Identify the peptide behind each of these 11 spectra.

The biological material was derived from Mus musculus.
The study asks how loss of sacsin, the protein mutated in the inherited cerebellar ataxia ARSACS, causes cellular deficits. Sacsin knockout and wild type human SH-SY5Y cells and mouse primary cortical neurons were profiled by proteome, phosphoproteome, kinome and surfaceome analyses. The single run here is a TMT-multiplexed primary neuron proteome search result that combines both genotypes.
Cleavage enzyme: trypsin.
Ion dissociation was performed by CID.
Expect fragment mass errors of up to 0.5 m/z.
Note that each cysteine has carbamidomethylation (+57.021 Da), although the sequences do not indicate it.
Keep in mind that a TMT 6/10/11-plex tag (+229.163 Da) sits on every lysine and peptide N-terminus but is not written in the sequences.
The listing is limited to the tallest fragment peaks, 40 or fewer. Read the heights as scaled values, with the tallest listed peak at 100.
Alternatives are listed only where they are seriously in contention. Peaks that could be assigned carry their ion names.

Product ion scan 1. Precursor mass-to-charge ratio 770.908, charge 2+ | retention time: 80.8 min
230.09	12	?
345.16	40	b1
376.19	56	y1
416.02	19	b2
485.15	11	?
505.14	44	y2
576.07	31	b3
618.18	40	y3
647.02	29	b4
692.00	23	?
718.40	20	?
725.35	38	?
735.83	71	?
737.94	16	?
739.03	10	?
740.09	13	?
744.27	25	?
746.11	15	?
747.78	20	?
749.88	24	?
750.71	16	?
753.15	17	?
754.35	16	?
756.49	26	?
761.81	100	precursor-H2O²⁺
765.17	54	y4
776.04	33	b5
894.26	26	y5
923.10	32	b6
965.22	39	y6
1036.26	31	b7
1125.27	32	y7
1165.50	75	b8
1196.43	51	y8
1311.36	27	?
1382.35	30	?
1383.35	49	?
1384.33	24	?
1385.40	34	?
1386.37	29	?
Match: DACAEFLEK, 0.99

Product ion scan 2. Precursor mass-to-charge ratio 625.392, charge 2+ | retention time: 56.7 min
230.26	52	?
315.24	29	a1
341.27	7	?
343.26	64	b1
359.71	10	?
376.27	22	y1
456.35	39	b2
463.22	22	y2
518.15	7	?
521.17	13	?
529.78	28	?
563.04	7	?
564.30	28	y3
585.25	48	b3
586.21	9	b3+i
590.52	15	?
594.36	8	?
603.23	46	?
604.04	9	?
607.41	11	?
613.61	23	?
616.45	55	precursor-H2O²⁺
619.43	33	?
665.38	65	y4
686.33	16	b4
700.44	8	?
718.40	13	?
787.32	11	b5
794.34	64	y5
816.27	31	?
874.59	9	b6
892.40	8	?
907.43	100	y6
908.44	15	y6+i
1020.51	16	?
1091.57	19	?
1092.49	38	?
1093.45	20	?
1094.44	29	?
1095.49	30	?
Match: IIETTSK, 0.99

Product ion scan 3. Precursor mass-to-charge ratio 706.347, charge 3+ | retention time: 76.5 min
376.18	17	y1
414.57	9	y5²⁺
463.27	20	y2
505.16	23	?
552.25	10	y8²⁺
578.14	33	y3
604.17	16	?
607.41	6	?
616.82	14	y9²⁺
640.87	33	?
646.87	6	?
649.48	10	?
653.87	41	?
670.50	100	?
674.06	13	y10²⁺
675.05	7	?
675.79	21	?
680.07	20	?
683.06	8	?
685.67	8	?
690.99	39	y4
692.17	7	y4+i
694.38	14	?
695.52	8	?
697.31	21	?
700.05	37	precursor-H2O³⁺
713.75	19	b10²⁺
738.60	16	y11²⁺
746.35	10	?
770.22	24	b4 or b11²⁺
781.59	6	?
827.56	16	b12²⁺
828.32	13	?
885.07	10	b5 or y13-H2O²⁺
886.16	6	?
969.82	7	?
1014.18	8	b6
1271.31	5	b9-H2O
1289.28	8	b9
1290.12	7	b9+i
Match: TFYEDEMGSHLDSK, 0.99

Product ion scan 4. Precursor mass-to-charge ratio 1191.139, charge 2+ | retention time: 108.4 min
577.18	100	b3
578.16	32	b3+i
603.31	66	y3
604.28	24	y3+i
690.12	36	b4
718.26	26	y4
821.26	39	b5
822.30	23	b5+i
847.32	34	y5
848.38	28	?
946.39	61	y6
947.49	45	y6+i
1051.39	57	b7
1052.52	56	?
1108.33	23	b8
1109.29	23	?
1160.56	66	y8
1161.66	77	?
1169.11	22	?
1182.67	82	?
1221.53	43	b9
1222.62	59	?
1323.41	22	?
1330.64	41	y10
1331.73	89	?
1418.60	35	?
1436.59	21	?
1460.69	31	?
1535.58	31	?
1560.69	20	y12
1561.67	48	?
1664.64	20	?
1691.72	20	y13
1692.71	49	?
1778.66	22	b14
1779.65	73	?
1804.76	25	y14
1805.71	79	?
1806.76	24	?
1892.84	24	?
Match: MTDIMTEGITIVEDINK, 0.99

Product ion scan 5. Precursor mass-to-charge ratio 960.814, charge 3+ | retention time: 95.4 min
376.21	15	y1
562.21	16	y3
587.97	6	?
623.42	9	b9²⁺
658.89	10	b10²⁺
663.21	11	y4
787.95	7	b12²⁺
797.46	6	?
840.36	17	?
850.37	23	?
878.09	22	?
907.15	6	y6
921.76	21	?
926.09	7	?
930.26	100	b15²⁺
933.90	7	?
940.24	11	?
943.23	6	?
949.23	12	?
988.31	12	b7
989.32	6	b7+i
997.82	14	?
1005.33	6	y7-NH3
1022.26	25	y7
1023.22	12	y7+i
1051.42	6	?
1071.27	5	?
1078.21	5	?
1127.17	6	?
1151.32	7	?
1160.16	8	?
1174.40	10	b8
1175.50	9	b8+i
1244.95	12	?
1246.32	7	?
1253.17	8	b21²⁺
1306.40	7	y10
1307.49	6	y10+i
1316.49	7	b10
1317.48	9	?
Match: TITGSWLWAAEEGNIDDETGEK, 0.90

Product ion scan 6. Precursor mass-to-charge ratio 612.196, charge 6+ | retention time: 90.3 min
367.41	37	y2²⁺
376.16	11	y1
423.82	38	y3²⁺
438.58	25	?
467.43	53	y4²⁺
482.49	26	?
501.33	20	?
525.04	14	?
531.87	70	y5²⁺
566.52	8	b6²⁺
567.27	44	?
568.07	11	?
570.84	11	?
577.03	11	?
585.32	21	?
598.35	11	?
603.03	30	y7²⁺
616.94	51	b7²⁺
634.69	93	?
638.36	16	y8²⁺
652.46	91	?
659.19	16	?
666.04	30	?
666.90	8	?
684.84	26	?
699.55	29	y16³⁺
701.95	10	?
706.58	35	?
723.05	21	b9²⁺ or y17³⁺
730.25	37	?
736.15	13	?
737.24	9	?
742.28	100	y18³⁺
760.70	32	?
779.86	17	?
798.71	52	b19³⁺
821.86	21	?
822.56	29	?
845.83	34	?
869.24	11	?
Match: SKDDQVTVIGAGVTLHEALAAAESLKK, 0.99

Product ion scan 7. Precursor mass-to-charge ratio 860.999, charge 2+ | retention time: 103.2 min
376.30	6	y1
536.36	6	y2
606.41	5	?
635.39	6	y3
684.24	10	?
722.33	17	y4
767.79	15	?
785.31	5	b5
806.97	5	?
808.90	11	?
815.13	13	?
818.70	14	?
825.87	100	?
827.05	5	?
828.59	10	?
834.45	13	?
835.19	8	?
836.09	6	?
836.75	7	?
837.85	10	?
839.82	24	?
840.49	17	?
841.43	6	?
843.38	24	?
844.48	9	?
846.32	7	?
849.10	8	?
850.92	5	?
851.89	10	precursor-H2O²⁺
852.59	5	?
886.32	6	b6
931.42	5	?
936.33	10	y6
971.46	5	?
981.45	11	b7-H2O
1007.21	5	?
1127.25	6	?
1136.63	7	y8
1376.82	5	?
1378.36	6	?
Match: LLEEATISVCK, 0.99

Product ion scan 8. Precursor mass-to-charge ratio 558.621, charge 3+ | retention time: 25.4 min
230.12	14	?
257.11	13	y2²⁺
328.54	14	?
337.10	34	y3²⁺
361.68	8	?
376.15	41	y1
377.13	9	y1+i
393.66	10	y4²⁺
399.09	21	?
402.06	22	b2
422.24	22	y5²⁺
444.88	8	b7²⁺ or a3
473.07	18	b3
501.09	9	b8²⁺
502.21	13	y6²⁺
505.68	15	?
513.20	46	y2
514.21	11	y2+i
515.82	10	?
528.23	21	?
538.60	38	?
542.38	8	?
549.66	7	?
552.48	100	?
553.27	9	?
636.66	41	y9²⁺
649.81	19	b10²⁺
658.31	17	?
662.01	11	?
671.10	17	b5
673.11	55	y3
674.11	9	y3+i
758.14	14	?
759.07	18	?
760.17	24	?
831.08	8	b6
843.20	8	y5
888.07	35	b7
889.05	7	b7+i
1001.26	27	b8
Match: GDAPTCGICHK, 0.99

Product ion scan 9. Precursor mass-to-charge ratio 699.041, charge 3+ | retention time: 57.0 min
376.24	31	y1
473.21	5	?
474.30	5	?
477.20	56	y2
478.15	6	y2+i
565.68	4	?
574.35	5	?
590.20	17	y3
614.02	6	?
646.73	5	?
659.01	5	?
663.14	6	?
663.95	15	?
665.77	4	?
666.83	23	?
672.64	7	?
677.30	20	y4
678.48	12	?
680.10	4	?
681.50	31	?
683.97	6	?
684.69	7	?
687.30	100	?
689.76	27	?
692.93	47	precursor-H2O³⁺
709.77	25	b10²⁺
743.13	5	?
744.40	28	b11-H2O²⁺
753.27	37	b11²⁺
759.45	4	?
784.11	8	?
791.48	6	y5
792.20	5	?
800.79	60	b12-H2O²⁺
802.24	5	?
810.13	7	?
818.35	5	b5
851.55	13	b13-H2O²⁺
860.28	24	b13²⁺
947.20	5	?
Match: VVFENEQDNNSLTK, 0.99

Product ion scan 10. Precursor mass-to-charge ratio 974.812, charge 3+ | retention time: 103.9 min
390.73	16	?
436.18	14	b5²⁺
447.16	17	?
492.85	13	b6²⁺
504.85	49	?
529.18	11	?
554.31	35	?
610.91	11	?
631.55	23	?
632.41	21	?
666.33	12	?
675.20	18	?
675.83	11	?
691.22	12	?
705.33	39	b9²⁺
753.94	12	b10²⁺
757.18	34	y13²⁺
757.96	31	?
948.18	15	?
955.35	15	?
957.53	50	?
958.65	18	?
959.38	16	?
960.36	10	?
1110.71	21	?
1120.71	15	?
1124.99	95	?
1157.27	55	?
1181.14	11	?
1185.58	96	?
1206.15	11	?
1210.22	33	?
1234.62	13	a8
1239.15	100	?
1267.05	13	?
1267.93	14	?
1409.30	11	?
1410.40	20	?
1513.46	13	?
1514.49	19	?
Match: NTCEHIYDFPPLSEELISEMIR, 0.90

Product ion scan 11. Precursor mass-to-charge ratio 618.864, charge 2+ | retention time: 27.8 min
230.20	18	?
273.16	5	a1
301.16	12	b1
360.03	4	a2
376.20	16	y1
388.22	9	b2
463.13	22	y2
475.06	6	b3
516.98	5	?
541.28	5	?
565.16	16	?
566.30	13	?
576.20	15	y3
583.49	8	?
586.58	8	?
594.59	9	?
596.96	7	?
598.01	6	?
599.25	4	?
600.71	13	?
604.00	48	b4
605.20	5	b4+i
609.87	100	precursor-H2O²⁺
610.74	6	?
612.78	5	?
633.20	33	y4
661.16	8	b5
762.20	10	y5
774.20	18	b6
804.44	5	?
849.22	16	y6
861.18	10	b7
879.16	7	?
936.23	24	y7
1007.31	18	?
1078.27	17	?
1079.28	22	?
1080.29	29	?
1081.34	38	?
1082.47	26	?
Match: ASSEGLSK, 0.99